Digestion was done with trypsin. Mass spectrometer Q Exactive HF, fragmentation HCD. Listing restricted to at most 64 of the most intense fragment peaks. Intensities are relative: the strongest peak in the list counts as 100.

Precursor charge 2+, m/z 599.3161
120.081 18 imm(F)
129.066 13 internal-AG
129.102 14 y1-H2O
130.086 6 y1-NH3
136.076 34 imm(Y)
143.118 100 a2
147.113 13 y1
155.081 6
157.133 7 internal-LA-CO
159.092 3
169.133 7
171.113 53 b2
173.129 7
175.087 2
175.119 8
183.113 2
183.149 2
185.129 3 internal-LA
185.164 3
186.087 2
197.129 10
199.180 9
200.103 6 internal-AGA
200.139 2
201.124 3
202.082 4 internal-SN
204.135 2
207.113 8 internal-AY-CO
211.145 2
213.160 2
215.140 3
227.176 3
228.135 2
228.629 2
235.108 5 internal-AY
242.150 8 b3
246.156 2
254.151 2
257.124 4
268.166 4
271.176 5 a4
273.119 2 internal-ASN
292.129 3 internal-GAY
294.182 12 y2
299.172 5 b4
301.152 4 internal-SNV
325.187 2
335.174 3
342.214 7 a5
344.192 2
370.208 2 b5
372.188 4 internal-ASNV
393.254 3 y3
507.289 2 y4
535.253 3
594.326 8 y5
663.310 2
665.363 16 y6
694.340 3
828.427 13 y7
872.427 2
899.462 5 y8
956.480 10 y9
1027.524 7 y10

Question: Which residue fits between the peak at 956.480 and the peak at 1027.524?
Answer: Subtraction gives 71.044, which matches the residue mass of alanine (A) (71.037).

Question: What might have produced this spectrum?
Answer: GLAGAYASNVFK
Match probability: 99%
Other contenders: none in contention

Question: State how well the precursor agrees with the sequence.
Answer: Calc. m/z 599.3168, error -1.1 ppm.

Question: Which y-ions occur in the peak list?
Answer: y1, y2, y3, y4, y5, y6, y7, y8, y9 and y10.

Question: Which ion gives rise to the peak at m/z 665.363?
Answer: That's y6 at m/z 665.363, in other words the last 6 residues (ASNVFK), charge 1+.

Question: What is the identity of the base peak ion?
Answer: You are looking at a2 at m/z 143.118, which corresponds to the first 2 residues (GL), charge 1+, minus CO.